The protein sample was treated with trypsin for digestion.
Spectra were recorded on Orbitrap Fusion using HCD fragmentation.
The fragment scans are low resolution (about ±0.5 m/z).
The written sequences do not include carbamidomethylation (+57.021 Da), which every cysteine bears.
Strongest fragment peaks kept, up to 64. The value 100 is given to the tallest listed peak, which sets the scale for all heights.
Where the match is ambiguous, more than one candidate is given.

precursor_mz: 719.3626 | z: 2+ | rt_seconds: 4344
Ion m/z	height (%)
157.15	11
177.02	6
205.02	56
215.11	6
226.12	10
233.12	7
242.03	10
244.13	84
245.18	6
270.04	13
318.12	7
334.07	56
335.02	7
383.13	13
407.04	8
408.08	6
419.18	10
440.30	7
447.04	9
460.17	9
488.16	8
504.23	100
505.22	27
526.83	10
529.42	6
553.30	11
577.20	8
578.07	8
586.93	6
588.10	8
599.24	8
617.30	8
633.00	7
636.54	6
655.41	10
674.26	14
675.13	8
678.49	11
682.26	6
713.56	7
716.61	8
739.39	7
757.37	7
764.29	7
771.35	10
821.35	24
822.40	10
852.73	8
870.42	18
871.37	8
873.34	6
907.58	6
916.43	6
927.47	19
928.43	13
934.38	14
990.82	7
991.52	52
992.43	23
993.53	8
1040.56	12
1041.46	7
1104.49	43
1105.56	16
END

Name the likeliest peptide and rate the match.
M(+15.99)GELGLM(+15.99)GIPYPK, firm

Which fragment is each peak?
504.23 = y4+, 244.13 = y2+, 205.02 = b2+, 334.07 = b3+, 991.52 = y9+, 1104.49 = y10+, 505.22 = y4+ isotope, 821.35 = y7+ or b8+, 992.43 = y9+ isotope, 1105.56 = y10+ isotope, 674.26 = y6+, 934.38 = b9+ or y8+, 553.30 = y10++, 226.12 = y2-H2O+, 419.18 = a4+, 447.04 = b4+, 617.30 = y5+ or b6+, 599.24 = b6-H2O+ or y5-H2O+, 675.13 = y6+ isotope, 407.04 = y3+, 764.29 = b7+, 177.02 = a2+